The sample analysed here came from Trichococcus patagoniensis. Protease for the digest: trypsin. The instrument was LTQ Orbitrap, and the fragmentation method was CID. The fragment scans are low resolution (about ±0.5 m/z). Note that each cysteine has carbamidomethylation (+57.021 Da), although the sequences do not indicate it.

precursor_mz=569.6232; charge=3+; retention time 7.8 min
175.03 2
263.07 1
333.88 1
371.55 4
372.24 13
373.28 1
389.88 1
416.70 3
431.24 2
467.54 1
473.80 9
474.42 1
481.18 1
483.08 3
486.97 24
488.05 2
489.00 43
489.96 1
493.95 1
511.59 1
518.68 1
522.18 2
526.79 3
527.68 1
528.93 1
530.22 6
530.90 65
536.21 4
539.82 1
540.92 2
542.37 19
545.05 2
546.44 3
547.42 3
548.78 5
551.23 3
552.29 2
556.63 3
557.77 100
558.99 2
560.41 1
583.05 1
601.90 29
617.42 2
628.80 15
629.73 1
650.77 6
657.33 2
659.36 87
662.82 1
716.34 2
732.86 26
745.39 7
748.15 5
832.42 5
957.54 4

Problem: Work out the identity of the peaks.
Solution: 530.22: y4; 745.39: y7; 832.42: y8; 416.70: y8++; 473.80: y9++; 530.90: y10++; 601.90: y12++; 659.36: y13++; 732.86: y14++; 489.00: y14+++; 526.79: y15+++; 486.97: b4-H2O; 557.77: y11-NH3++ or y11-H2O++; 488.05: b4-H2O isotope

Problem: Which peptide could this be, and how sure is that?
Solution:
1) EIM[Oxidation]DAANNSGASVKKR (confidence 0.99)

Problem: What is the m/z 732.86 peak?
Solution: Identity of m/z 732.86: y14++ - the last 14 residues (MDAANNSGASVKKR), charge 2+.

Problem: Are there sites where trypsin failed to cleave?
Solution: Count: 2. Location: after K14 and K15.

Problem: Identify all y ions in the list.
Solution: y4, y7, y8, y9, y10, y12, y13, y14 and y15.